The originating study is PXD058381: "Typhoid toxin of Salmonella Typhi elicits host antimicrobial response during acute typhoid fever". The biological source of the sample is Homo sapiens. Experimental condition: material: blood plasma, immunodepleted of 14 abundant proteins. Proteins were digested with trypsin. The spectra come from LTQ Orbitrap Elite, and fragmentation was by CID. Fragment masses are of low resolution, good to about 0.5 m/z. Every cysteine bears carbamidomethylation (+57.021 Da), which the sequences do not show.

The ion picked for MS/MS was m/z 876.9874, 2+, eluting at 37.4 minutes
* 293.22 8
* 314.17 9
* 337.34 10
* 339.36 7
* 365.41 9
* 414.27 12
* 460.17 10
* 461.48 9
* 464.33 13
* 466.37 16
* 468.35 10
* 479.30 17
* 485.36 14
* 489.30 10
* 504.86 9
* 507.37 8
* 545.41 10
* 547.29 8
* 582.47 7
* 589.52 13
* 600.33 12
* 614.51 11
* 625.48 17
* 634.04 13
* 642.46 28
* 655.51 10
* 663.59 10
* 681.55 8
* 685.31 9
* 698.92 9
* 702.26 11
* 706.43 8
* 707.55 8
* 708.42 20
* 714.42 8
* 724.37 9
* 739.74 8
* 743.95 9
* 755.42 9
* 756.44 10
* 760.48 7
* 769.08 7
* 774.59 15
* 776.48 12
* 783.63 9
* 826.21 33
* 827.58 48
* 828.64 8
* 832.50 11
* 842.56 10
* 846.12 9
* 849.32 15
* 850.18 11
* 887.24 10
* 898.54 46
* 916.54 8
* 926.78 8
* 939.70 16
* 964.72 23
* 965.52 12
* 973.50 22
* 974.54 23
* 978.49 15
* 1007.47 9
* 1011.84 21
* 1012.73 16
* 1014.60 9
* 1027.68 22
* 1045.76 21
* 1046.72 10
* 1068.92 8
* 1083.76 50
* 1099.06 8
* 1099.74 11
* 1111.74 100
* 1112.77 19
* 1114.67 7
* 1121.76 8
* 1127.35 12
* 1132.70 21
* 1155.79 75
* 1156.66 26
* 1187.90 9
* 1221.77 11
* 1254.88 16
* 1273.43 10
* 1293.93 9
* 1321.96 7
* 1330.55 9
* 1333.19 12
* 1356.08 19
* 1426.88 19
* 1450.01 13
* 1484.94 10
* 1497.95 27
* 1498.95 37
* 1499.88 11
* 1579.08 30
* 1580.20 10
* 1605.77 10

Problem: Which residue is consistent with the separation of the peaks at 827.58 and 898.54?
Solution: The residue mass of alanine (A) is 71.04, which matches the gap of 70.96.

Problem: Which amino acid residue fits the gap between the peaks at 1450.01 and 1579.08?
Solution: It works out to 129.07, which fits glutamate (E) (residue mass 129.04).

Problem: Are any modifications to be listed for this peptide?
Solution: Negative.

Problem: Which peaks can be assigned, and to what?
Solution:
m/z 545.41: y4
m/z 642.46: y5 +P
m/z 827.58: y7 +GQ
m/z 898.54: y8 +A
m/z 1155.79: y11 +GSL
m/z 1254.88: y12 +V
m/z 1426.88: y14 +AT
m/z 1497.95: y15 +A
m/z 655.51: b7
m/z 926.78: b10 +SLA
m/z 1111.74: b12 +GQ
m/z 1321.96: b14 +PL
m/z 1450.01: b15 +Q
m/z 1579.08: b16 +E
m/z 625.48: y5-NH3
m/z 1083.76: a12
m/z 1293.93: a14
m/z 828.64: y7 13C
m/z 1112.77: b12 13C
m/z 1156.66: y11 13C
m/z 1580.20: b16 13C

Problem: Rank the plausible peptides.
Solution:
  VRAATVGSLAGQPLQER (confidence 0.99)

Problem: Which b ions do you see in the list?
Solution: b7, b10, b12, b14, b15 and b16.

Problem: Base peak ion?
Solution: The ion b12 gives the peak at m/z 1111.74; it corresponds to the first 12 residues (VRAATVGSLAGQ), charge 1+.

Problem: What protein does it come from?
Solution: Apolipoprotein E (APOE, P02649), residues 208 to 224.